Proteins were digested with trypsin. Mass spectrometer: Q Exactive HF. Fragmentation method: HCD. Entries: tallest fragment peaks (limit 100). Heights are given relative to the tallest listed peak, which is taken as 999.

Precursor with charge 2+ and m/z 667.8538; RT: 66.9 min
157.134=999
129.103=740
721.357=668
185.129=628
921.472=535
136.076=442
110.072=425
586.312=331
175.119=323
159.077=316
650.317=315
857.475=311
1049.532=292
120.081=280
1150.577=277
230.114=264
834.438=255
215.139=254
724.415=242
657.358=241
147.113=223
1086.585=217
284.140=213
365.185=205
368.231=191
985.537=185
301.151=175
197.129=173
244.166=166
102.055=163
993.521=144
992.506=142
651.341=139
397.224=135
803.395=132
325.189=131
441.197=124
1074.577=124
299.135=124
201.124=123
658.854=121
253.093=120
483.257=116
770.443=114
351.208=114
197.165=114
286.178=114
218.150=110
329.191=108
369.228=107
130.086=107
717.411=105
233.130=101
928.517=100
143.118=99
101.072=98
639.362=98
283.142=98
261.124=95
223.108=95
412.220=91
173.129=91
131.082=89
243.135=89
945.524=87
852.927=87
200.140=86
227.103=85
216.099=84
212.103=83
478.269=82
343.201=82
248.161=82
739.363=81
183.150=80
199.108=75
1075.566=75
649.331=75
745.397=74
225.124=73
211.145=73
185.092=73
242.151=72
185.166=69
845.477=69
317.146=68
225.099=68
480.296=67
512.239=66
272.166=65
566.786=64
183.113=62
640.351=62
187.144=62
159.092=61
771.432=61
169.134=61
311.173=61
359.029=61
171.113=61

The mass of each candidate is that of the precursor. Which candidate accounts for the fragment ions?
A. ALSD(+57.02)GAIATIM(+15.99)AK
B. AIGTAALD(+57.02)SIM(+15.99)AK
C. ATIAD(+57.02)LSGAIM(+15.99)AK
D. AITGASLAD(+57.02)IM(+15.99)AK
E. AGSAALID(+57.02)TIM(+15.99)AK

AITGASLAD(+57.02)IM(+15.99)AK, choice D.

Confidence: very likely
Peak assignments: 157.13 a2, 129.10 y1-H2O, 721.36 y6, 185.13 b2, 921.47 y8, 650.32 y5, 857.48 y8-CH4SO, 1049.53 y10, 1150.58 y11, 230.11 TGA internal, 834.44 y7, 657.36 y6-CH4SO, 147.11 y1, 1086.59 y11-CH4SO, 365.19 y3, 985.54 y10-CH4SO, 992.51 y9, 325.19 b4-H2O, 201.12 y2-NH3, 658.85 p-H2O²⁺, 483.26 b6-H2O, 770.44 y7-CH4SO, 286.18 b3, 218.15 y2, 130.09 y1-NH3, 200.14 y2-H2O, 216.10 GAS internal, 212.10 TGA-H2O internal, 478.27 y4, 343.20 b4, 317.15 TGAS internal, 566.79 y11-H2O²⁺